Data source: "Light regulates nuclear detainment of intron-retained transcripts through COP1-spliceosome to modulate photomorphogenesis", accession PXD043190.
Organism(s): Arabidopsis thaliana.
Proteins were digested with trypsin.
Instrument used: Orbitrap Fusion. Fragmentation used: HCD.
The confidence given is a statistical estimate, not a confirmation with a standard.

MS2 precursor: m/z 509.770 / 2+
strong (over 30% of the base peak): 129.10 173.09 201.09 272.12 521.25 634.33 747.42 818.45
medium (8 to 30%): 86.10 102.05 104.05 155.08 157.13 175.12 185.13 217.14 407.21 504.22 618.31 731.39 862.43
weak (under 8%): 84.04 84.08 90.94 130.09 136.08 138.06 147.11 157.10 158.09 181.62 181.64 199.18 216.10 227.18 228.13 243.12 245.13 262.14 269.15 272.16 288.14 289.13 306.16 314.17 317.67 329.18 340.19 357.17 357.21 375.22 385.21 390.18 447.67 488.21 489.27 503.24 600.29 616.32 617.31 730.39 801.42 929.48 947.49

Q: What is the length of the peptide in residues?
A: A total of 9 residues.

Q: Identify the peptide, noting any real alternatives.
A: AEALLNTMR
Reliability: 99%

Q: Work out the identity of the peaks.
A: 175.12 (y1 +R), 306.16 (y2 +M), 407.21 (y3 +T), 521.25 (y4 +N), 634.33 (y5 +L), 317.67 (y5^2), 747.42 (y6 +L), 818.45 (y7 +A), 947.49 (y8 +E), 201.09 (b2 +AE), 272.12 (b3 +A), 385.21 (b4 +L), 158.09 (y1-17), 289.13 (y2-17), 390.18 (y3-17), 503.24 (y4-18), 504.22 (y4-17), 616.32 (y5-18), 617.31 (y5-17), 730.39 (y6-17), 801.42 (y7-17), 929.48 (y8-18), 173.09 (a2), 357.21 (a4), 157.13 (int. AL-28), 185.13 (int. AL), 199.18 (int. LL-28), 216.10 (int. NT), 227.18 (int. LL), 228.13 (int. LN), 314.17 (int. EAL), 329.18 (int. LNT), 84.04 (imm(E-18)), 86.10 (imm(L/I)), 102.05 (imm(E)), 104.05 (imm(M))

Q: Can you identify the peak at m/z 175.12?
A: m/z 175.12 corresponds to y1, i.e. the last residue (R), charge 1+.

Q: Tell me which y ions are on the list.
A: y1, y2, y3, y4, y5, y6, y7 and y8.

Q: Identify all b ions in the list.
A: b2, b3 and b4.

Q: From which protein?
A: Pentatricopeptide repeat-containing protein At1g02150 (At1g02150, Q8LPS6), residues 188 to 196; it is shared, with other genes numbering 2.